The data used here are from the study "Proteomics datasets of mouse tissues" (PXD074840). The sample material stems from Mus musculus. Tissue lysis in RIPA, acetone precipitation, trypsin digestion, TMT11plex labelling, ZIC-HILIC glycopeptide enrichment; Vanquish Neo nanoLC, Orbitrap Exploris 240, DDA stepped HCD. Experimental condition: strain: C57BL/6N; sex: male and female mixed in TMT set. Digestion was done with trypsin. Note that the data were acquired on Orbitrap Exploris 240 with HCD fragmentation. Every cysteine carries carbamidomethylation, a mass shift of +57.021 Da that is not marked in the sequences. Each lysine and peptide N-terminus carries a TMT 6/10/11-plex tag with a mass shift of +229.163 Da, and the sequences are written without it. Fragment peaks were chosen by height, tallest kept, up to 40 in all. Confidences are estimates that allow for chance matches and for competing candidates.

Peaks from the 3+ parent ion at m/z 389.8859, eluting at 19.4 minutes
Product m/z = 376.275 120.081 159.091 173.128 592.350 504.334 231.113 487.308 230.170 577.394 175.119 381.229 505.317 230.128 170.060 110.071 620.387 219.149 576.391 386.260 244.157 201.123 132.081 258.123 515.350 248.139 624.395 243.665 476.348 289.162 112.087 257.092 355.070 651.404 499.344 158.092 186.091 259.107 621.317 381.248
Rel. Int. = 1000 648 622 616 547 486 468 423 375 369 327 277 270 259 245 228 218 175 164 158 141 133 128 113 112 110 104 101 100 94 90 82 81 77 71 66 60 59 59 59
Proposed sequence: GVLAGHDNR, probability 30%
Neutral mass: 1166.636 Da
Assigned peaks:
m/z 110.071: H immonium
m/z 112.087: R-NH3 immonium
m/z 158.092: y_1-NH3
m/z 175.119: y_1
m/z 230.170: cleaved tag
m/z 289.162: y_2
m/z 386.260: b_2
m/z 499.344: b_3